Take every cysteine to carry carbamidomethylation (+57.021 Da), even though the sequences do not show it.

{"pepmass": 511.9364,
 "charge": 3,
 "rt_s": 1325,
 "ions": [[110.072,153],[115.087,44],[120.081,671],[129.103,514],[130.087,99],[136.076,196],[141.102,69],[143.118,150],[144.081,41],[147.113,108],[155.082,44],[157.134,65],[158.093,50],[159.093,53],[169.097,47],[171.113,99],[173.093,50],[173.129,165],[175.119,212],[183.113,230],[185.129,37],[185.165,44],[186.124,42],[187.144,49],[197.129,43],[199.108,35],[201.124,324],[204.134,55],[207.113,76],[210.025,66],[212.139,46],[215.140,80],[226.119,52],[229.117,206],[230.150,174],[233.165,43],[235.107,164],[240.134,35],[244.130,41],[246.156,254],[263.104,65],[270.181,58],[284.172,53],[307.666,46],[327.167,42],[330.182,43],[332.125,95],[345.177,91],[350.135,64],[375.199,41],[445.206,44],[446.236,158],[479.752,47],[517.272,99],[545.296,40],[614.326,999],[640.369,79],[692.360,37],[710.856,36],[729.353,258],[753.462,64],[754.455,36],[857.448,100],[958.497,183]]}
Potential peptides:
1. LDFSITKDPAAEAR [0.99]
PTMs: none
Elemental formula: C67H108N18O23
Monoisotopic mass: 1532.7835 Da
Precursor mass error: +2.5 ppm
Cleavages seen: 11 of 13
From protein: Dolichyl-diphosphooligosaccharide--protein glycosyltransferase subunit 1 (RPN1, P04843)
Order taken from the database: F3-I5
Assigned peaks:
- y1, 175.12
- y2, 246.16
- y3, 375.20
- y4, 446.24
- y5, 517.27
- y6, 614.33
- y6++, 307.67
- y7, 729.35
- y8, 857.45
- y9, 958.50
- y9++, 479.75
- y13++, 710.86
- b2, 229.12
- y1-NH3, 158.09
- b4-H2O, 445.21
- a2, 201.12
- internal-PA-CO, 141.10
- internal-PA, 169.10
- internal-IT-CO, 187.14
- internal-IT-H2O, 197.13
- internal-FS-CO, 207.11
- internal-TK-H2O, 212.14
- internal-IT, 215.14
- internal-TK, 230.15
- internal-FS, 235.11
- internal-PAA, 240.13
- internal-KD, 244.13
- internal-DF, 263.10
- internal-TKD-H2O, 327.17
- internal-DFS-H2O, 332.13
- internal-TKD, 345.18
- internal-DFS, 350.14
- imm. F, 120.08

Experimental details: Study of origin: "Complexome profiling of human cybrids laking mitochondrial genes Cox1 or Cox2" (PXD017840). The analysed material came from Homo sapiens. Complexome profiling asks how mitochondrial respiratory chain complexes and supercomplexes depend on each other structurally. The protease used was trypsin. The instrument was Q Exactive, and the fragmentation method was HCD.